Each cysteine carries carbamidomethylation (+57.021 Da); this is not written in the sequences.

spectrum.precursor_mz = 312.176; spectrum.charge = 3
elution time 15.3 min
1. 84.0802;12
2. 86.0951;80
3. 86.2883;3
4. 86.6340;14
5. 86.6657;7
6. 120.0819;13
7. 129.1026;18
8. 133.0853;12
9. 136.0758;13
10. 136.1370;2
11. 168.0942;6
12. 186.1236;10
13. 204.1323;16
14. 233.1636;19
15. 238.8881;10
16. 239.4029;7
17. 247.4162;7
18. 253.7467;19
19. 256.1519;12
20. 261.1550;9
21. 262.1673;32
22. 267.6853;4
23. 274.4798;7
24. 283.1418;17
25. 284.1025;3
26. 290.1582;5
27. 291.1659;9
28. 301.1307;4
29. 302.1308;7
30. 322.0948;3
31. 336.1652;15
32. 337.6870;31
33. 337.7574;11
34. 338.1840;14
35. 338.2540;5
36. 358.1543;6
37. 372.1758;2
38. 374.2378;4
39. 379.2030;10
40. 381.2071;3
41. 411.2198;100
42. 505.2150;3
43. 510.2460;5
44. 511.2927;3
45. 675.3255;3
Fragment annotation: 204.1323: y2, 374.2378: y4, 511.2927: y5, 256.1519: y5 2+, 337.6870: y6 2+, 411.2198: y7 2+, 274.4798: y7 3+, 261.1550: b2, 129.1026: y1-H2O, 186.1236: y2-H2O, 233.1636: a2, 301.1307: int YH, 505.2150: int FYHG, 84.0802: immonium K-NH3, 86.0951: immonium L/I, 120.0819: immonium F, 136.0758: immonium Y
Candidate: LFYHGLGK - 99%
Mods: none | Molecular formula: C46H67N11O10 | Calculated monoisotopic mass: 933.5072 Da | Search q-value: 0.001

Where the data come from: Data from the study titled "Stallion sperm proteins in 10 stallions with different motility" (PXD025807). Sample species: Equus caballus. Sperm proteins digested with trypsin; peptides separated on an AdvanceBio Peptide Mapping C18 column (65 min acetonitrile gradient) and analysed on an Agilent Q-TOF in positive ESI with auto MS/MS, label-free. The sample: material: spermatozoa; method: reversed-phase UHPLC, positive ESI, Q-TOF, auto MS/MS, label-free. Enzyme: trypsin. Dissociation method: CID.